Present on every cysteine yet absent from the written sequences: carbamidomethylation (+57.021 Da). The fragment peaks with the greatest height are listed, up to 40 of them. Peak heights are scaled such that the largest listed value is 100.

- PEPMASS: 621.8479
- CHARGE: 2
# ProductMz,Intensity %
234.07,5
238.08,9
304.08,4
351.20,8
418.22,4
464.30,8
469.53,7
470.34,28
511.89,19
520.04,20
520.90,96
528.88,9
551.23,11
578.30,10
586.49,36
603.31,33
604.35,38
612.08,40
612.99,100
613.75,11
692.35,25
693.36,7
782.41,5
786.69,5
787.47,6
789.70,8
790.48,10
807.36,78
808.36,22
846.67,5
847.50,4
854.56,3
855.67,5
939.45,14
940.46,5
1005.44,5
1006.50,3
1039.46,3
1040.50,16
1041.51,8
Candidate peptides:
#1 AMTK[Label:2H(4)]DNNLLGR[Label:13C(6)]: confident, 99%
Formula: C44[13C]6H85[2H]4N17O17S | Precursor error: +1.4 ppm | Explained intensity: 71% | Bonds covered: 9 of 10 | Observed mass: 1241.681 Da
Peak identities: y2 238.08, b3 304.08, y3 351.20, b4-H2O 418.22, y4 464.30, y8(2+) 470.34, y9-H2O(2+) 511.89, y9(2+) 520.90, b5 551.23, y5 578.30, y10(2+) 586.49, p-H2O(2+) 612.99, y6 692.35, y6+i 693.36, y7 807.36, y7+i 808.36, y8 939.45, y8+i 940.46, b9 1005.44, b9+i 1006.50, y9 1040.50, y9+i 1041.51

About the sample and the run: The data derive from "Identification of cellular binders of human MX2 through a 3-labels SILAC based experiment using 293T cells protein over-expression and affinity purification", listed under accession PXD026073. The sample comes from Homo sapiens. Conditions of this sample: strain: 293T; material: cell lysate; extract: streptavidin affinity purification. Digestion of the proteins employed trypsin. The experiment used LTQ Orbitrap Velos as its mass spectrometer. The fragment scans are low resolution (about ±0.5 m/z).